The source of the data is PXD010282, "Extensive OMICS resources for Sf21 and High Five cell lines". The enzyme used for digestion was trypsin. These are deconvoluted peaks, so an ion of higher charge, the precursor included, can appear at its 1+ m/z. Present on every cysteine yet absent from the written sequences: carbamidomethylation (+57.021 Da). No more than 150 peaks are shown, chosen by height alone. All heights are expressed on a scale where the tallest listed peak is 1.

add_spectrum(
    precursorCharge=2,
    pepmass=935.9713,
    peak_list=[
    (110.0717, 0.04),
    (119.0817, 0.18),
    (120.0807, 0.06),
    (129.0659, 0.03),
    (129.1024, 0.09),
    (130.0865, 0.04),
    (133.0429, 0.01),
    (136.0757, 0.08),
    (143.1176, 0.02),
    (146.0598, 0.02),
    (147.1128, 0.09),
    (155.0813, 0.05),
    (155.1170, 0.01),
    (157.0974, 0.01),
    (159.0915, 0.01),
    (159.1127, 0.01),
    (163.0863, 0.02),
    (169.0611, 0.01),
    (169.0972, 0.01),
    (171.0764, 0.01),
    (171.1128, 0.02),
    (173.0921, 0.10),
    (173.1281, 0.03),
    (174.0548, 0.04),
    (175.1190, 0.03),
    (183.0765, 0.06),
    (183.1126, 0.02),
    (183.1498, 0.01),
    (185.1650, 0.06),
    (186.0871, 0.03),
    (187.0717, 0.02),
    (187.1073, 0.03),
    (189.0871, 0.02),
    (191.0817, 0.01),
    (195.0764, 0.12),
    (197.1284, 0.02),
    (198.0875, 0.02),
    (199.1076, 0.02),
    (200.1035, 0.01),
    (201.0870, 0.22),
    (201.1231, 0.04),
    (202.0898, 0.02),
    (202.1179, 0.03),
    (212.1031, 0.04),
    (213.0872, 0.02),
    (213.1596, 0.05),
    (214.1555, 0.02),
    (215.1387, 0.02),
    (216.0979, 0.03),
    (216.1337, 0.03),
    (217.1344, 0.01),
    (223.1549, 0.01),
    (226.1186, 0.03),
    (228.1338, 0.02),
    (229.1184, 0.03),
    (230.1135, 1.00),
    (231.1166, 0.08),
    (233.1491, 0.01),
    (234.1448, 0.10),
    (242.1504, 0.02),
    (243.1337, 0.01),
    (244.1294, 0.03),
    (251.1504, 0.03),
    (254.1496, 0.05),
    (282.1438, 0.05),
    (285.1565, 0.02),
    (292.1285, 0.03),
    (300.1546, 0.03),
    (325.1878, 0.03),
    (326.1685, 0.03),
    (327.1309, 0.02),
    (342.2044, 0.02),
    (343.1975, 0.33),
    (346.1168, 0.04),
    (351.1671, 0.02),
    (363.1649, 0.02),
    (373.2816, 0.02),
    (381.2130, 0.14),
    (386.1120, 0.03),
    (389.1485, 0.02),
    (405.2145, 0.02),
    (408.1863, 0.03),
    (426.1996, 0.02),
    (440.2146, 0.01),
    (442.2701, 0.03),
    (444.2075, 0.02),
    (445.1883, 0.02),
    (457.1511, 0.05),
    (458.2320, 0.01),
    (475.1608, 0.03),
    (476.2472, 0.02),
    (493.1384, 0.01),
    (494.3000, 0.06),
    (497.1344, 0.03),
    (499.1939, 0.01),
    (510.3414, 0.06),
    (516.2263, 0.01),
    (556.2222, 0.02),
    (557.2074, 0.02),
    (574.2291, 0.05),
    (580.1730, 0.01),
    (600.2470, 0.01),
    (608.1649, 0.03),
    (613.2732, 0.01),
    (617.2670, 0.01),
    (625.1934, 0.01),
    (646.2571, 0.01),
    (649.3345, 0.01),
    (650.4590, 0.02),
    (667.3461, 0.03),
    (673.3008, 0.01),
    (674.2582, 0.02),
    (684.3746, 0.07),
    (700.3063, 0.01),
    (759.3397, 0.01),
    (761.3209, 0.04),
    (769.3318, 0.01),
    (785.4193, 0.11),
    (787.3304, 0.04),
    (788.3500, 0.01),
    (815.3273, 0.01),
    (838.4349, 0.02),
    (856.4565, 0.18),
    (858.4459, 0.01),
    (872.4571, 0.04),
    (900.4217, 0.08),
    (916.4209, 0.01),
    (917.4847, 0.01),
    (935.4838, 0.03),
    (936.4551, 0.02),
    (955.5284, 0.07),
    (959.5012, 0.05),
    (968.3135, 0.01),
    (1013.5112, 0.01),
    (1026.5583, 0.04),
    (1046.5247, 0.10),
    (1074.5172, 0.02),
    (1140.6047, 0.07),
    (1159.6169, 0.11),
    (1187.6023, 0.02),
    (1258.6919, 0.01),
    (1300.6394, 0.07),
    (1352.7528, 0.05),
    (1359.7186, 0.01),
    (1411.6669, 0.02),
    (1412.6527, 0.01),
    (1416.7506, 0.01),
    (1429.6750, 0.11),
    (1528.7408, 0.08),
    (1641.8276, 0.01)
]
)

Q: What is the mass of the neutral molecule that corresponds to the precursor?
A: In daltons, 1869.928, from (m/z − 1.00728) × 2.

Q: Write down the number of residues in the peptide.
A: Residues: 16.

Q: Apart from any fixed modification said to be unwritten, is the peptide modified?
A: Yes, it carries oxidation to kynurenine on W12.

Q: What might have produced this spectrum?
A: {"TQIVECNAVATW[+3.9949]LFSK": "90%"}

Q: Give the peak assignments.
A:
b2 230.1135
b3 343.1975
y7 856.4565
y3 381.2130
y12 1429.6750
y6 785.4193
int(AT) 173.0921
y2 234.1448
y1-H2O 129.1024
y1 147.1128
b2 13C 231.1166
y13 1528.7408
y8 955.5284
y5 684.3746
y10 1140.6047
y11 1300.6394
int(IV-CO) 185.1650
y4 494.3000
imm(F) 120.0807
int(IV) 213.1596
int(AT-H2O) 155.0813
y9 1026.5583
int(CNA) 346.1168
int(VE-CO) 201.1231
b2-H2O 212.1031
y1-NH3 130.0865
int(NA) 186.0871
int(ECNA) 475.1608
b3-NH3 326.1685
int(VE) 229.1184
y2-H2O 216.1337
y5-NH3 667.3461
int(TW[+3.9949]) 292.1285
a2 202.1179
b3-H2O 325.1878
b4 442.2701
int(ATW[+3.9949]L) 476.2472
int(ATW[+3.9949]) 363.1649
int(QI) 242.1504
y12-H2O 1411.6669
b2-NH3 213.0872
int(AV-CO) 143.1176
int(NAV) 285.1565
int(CNAV) 445.1883
int(TW[+3.9949]L) 405.2145
int(QI-CO) 214.1555
int(AV) 171.1128
int(IVE) 342.2044
int(VEC) 389.1485
y12-NH3 1412.6527
y14 1641.8276
imm(W) 159.0915
imm(C(cam)) 133.0429
b8 916.4209

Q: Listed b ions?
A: b2, b3, b4 and b8.

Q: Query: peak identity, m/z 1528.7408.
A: At m/z 1528.7408 the ion is y13, which denotes the last 13 residues (VECNAVATWLFSK), charge 1+.